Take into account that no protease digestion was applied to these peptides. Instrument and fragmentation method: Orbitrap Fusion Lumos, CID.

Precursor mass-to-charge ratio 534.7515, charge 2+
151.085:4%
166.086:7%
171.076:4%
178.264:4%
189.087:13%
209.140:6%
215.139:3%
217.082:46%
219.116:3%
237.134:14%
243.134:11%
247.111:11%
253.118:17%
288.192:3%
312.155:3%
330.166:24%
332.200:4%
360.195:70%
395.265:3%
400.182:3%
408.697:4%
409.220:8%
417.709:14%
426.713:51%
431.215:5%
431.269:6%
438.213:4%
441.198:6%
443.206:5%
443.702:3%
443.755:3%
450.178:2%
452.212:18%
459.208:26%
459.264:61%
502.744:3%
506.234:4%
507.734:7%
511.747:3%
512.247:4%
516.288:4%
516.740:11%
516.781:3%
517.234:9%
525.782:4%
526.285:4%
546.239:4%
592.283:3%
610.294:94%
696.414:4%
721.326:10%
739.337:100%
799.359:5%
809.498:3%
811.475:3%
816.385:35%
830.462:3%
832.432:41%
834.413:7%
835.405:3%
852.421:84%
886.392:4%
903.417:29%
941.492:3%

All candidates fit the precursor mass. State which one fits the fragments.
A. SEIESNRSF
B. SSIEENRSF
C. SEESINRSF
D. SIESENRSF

Answer: A
Ion types: b and y; matched: 15 for A, 8 for B, 11 for C and 10 for D.

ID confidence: high
Annotated peaks: 166.086 [y1], 253.118 [y2], 409.220 [y3], 610.294 [y5], 739.337 [y6], 852.421 [y7], 426.713 [y7++], 217.082 [b2], 330.166 [b3], 459.208 [b4], 546.239 [b5], 816.385 [b7], 408.697 [b7++], 903.417 [b8], 452.212 [b8++], 506.234 [y4-NH3], 592.283 [y5-H2O], 721.326 [y6-H2O], 834.413 [y7-H2O], 417.709 [y7-H2O++], 312.155 [b3-H2O], 441.198 [b4-H2O], 799.359 [b7-NH3], 400.182 [b7-NH3++], 886.392 [b8-NH3], 443.206 [b8-H2O++], 443.702 [b8-NH3++], 189.087 [a2], 431.215 [a4], 215.139 [internal EI-CO], 243.134 [internal EI]